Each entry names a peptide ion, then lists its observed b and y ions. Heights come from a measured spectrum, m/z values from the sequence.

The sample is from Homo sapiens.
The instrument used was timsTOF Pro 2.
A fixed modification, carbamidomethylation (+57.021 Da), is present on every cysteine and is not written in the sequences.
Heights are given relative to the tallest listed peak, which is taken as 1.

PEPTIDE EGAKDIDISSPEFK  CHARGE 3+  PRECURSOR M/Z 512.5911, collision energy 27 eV
[294.181 0.61] y2
[423.224 0.27] y3
[501.230 0.10] b5
[520.277 1.00] y4
[607.309 0.47] y5
[614.314 0.38] b6
[621.796 0.59] b12++
[675.351 0.25] y12++
[694.341 0.73] y6
[695.330 0.29] b13++
[729.341 0.10] b7
[807.425 0.10] y7
[922.452 0.23] y8

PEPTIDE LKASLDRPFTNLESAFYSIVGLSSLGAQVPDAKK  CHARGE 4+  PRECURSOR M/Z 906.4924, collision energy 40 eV
[242.186 0.41] b2
[313.223 0.21] b3
[461.272 0.08] y4
[557.317 0.10] y11++
[558.325 1.00] y5
[565.322 0.29] b10++
[600.833 0.29] y12++
[622.343 0.18] b11++
[628.366 0.19] b6
[657.375 0.44] y13++
[657.393 0.08] y6
[678.885 0.62] b12++
[685.886 0.27] y14++
[735.420 0.34] y15++
[743.407 0.67] b13++
[785.452 0.79] y7
[791.962 0.55] y16++
[822.441 0.08] b15++
[835.478 0.45] y17++
[856.489 0.17] y8
[895.975 0.37] b16++
[913.510 0.39] y9
[917.009 0.23] y18++
[977.507 0.20] b17++
[990.544 0.10] y19++
[1021.023 0.49] b18++
[1026.062 0.32] y20++
[1026.594 0.44] y10
[1028.589 0.18] b9
[1069.578 0.09] y21++
[1077.565 0.18] b19++
[1113.626 0.29] y11
[1129.636 0.08] b10
[1134.099 0.26] y22++
[1155.610 0.21] b21++
[1190.642 0.18] y23++
[1200.658 0.22] y12
[1243.679 0.08] b11
[1247.663 0.28] y24++
[1299.184 0.53] b24++
[1356.763 0.25] b12
[1370.764 0.40] y14
[1469.832 0.22] y15
[1483.785 0.34] b28++

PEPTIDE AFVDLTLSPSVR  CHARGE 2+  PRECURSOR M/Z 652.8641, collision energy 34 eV
[361.219 0.09] y3
[433.208 0.28] b4
[458.272 0.41] y4
[545.304 0.60] y5
[546.292 0.37] b5
[647.340 0.07] b6
[658.388 0.48] y6
[759.436 1.00] y7
[760.424 0.35] b7
[872.520 0.07] y8
[987.547 0.42] y9
[1086.615 0.08] y10

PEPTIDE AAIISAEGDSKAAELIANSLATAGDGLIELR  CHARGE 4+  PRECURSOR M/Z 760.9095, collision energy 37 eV
[256.166 0.58] b3
[288.203 0.72] y2
[369.250 0.48] b4
[417.246 0.54] y3
[456.282 0.84] b5
[522.272 0.69] b11++
[522.788 0.70] y10++
[527.319 0.50] b6
[530.330 0.72] y4
[643.414 0.58] y5
[656.361 0.69] b7
[657.830 0.89] b14++
[700.435 1.00] y6
[713.383 0.60] b8
[714.372 0.66] b15++
[715.386 0.32] y14++
[807.446 0.12] y16++
[815.462 0.48] y7
[828.410 0.30] b9
[872.484 0.40] y8
[943.521 0.53] y9
[1043.537 0.46] b11
[1044.568 0.57] y10
[1114.574 0.11] b12
[1115.605 0.56] y11
[1185.611 0.48] b13
[1228.690 0.26] y12
[1314.654 0.13] b14
[1315.722 0.66] y13
[1427.738 0.43] b15
[1429.765 0.28] y14
[1485.293 0.11] y30++
[1500.802 0.38] y15
[1540.822 0.11] b16

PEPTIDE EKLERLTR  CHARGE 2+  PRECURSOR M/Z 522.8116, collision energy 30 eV
[258.145 0.26] b2
[371.229 1.00] b3
[500.271 0.41] b4
[545.352 0.12] y4
[656.373 0.45] b5
[674.394 0.38] y5
[769.457 0.22] b6
[787.478 0.91] y6
[870.504 0.32] b7

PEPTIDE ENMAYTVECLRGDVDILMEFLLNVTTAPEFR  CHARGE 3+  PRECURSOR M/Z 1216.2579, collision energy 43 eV
[322.187 0.47] y2
[375.133 0.27] b3
[548.283 1.00] y4
[619.320 0.39] y5
[684.308 0.14] b11++
[704.385 0.59] y12++
[720.367 0.12] y6
[819.866 0.30] b14++
[821.415 0.70] y7
[877.380 0.47] b15++
[920.484 0.56] y8
[990.464 0.44] b17++
[1034.526 0.31] y9
[1120.505 0.16] b19++
[1147.611 0.45] y10
[1194.039 0.12] b20++
[1218.633 0.17] y21++
[1250.581 0.27] b21++
[1260.695 0.30] y11
[1307.124 0.38] b22++
[1355.191 0.11] y23++
[1413.679 0.26] b24++
[1419.712 0.27] y24++
[1464.203 0.11] b25++
[1469.246 0.11] y25++
[1514.727 0.60] b26++
[1519.770 0.44] y26++
[1550.245 0.40] b27++
[1667.846 0.34] y14

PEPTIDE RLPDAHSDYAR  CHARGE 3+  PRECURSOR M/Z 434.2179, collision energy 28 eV
[175.119 0.03] y1
[270.192 0.04] b2
[345.688 0.04] b6++
[367.245 0.03] b3
[374.672 0.06] y6++
[409.219 0.34] y3
[410.191 0.03] y7++
[446.717 0.10] b8++
[482.272 1.00] b4
[516.231 0.06] y9++
[524.246 0.18] y4
[553.309 0.37] b5
[611.278 0.48] y5
[690.368 0.04] b6
[748.337 0.05] y6
[819.374 0.05] y7
[892.427 0.07] b8

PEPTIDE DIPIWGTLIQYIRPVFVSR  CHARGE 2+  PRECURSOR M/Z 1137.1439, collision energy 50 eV
[326.171 0.59] b3
[439.255 0.13] b4
[704.409 0.15] y6
[1137.630 1.00] b10
[1569.879 0.16] b13

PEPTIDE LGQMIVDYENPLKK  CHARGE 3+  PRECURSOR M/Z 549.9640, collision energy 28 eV
[430.212 0.83] b4
[446.250 0.64] y7++
[485.345 1.00] y4
[543.296 0.21] b5
[599.388 0.21] y5
[728.430 0.47] y6
[767.900 0.96] y13++
[891.493 0.85] y7
[1006.520 0.60] y8
[1105.589 0.43] y9
[1218.673 0.55] y10